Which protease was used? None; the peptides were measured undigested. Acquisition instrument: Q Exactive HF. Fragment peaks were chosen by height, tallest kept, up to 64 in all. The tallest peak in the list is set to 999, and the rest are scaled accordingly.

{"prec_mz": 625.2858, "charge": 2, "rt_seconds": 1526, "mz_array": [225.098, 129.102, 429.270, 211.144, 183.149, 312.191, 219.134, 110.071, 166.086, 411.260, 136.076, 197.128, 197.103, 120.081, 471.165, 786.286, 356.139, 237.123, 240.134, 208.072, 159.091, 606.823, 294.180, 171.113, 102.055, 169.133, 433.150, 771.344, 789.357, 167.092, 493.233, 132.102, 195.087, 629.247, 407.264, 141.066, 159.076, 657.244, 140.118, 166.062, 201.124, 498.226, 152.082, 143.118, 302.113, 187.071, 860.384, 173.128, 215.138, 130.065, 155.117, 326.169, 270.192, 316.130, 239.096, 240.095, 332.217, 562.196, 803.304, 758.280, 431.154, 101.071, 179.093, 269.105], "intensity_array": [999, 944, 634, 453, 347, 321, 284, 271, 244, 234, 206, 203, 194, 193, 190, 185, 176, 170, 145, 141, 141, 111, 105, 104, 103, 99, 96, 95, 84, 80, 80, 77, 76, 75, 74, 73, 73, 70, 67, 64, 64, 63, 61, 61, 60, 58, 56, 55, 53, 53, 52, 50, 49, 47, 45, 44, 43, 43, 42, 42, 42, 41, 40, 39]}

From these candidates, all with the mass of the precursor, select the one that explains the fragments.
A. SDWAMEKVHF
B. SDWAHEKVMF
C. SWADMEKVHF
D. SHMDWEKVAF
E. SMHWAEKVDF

Final answer: D, SHMDWEKVAF.

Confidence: firm, 99%
Peak labels: 102.055 -> immonium E, 110.071 -> immonium H, 120.081 -> immonium F, 159.091 -> immonium W, 166.086 -> y(1)+, 167.092 -> y(1)+ M+1, 197.103 -> a(2)+, 225.098 -> b(2)+, 237.123 -> y(2)+, 356.139 -> b(3)+, 431.154 -> DWE internal, 433.150 -> MDW internal, 471.165 -> b(4)+, 498.226 -> b(8)-H2O++, 562.196 -> MDWE internal, 629.247 -> a(5)+, 657.244 -> b(5)+, 786.286 -> b(6)+